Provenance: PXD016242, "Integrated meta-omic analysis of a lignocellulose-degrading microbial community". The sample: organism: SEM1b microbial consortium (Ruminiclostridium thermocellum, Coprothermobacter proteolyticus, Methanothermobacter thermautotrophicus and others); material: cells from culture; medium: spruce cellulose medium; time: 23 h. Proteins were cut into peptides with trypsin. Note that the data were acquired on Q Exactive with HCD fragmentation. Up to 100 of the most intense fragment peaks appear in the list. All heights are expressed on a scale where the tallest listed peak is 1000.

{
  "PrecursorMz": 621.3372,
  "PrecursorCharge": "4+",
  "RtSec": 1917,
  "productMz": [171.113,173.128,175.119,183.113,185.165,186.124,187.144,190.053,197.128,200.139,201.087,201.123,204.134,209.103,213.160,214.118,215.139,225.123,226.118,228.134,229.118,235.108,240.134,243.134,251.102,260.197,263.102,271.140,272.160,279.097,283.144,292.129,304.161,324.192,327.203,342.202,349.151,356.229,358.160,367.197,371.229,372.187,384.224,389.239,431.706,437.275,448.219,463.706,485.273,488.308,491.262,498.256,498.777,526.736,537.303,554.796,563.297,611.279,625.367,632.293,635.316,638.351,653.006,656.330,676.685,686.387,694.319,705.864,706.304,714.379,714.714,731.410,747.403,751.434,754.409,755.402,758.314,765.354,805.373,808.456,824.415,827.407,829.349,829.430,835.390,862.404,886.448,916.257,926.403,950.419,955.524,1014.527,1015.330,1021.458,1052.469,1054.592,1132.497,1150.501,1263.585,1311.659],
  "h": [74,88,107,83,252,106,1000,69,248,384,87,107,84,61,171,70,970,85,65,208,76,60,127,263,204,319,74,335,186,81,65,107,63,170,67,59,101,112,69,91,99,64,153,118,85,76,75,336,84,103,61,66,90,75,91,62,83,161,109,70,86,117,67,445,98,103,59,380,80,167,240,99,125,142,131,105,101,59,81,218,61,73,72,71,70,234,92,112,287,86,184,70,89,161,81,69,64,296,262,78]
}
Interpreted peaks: {"260.20": "y2 +IK", "389.24": "y3 +E", "488.31": "y4 +V", "625.37": "y5 +H", "754.41": "y6 +E", "498.78": "y8^2 +NK", "563.30": "y9^2 +E", "1311.66": "y11 +AD", "656.33": "y11^2", "705.86": "y12^2 +V", "755.40": "y13^2 +V", "886.45": "y15^2 +DF", "653.01": "y16^3 +K(+57.02)", "1014.53": "y17^2 +A", "676.69": "y17^3", "714.38": "y18^3 +L", "747.40": "y19^3 +V", "243.13": "b2 +EI", "342.20": "b3 +V", "371.23": "y3-H2O", "225.12": "b2-H2O", "324.19": "b3-H2O", "437.28": "b4-H2O", "808.46": "b7-H2O", "955.52": "b8-H2O", "1054.59": "b9-H2O", "215.14": "a2", "372.19": "internal AK(+57.02)D", "448.22": "internal K(+57.02)DF", "485.27": "internal LAK(+57.02)D", "714.71": "y18^3 13C"}
Rank 1: EIVLAK(+57.02)DFVVADENKEHVEIK, 0.85
Molecular formula: C111H180N28O36; Share of listed intensity explained: 36%; Bond coverage: 15 of 20; Protein match: Phosphoglycerate kinase (pgk, B5Y8I0); Position in protein: 260-280; Order taken from the database: E1-I2, D7-F8, A11-D12, N14-K15, I20-K21